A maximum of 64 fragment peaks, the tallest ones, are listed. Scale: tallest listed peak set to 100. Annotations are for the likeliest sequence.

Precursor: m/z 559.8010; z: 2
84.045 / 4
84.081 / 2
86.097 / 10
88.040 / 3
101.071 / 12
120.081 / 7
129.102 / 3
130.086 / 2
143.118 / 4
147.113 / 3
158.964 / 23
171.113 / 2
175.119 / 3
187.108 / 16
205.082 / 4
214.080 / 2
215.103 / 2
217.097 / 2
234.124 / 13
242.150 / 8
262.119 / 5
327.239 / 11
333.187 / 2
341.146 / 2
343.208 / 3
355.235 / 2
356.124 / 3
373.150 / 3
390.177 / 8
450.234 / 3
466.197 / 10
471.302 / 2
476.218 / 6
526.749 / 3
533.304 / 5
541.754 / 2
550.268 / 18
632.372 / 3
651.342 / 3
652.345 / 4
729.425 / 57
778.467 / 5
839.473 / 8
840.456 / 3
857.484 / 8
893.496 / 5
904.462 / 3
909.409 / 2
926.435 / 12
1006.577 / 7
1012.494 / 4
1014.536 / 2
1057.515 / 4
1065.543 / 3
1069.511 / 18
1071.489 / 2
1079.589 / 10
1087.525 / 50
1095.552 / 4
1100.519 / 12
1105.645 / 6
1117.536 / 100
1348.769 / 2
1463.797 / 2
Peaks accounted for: 175.119 y1 +R | 333.187 y3 +TG | 533.304 y5 +SL | 632.372 y6 +V | 729.425 y7 +P | 857.484 y8 +Q | 262.119 b2 +NF | 390.177 b3 +Q | 839.473 y8-H2O | 840.456 y8-NH3 | 373.150 b3-NH3 | 234.124 a2 | 84.045 immonium Q-NH3 | 86.097 immonium L/I | 101.071 immonium Q | 120.081 immonium F
Leading candidate: NFQPVSLTGR
Probability correct: 99%
Other candidates: none in contention
PTMs: none
Theoretical neutral mass: 1117.5880 Da
Bond coverage: 6 of 9
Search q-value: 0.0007
Source protein: 7,8-dihydro-6-hydroxymethylpterin dimethyltransferase (NCAV_1734, A0A2K5ATD6)
Location: 287-296
Species: Candidatus Nitrosocaldus
Observed mass: 1117.587 Da
Specificity: one end was not made by the enzyme
Stretches of unproven order: N1-F2, S6-L7, T8-G9

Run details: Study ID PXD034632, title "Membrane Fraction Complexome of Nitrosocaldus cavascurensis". Sample organism: Candidatus Nitrosocaldus cavascurensis. The study investigates the subunit composition of the archaeal ammonia monooxygenase (AMO) complex using blue-native PAGE complexome profiling of membrane protein complexes. This dataset covers the thermophilic ammonia-oxidizing archaeon Nitrosocaldus cavascurensis, grown as a bioreactor batch culture; selected gel bands from one membrane preparation were analysed by mass spectrometry. The sample: material: cell membrane fraction; medium: freshwater medium with 1 mM ammonium chloride and 1 mM pyruvate; setting: bioreactor batch culture at 68 °C, pH 7.0; extract: n-dodecyl-beta-D-maltoside solubilized membrane proteins, blue-native PAGE gel bands. Proteins were cut into peptides with trypsin. Note that the instrument was Q Exactive HF. Fragments with a clear isotope pattern were recalculated as singly charged ions.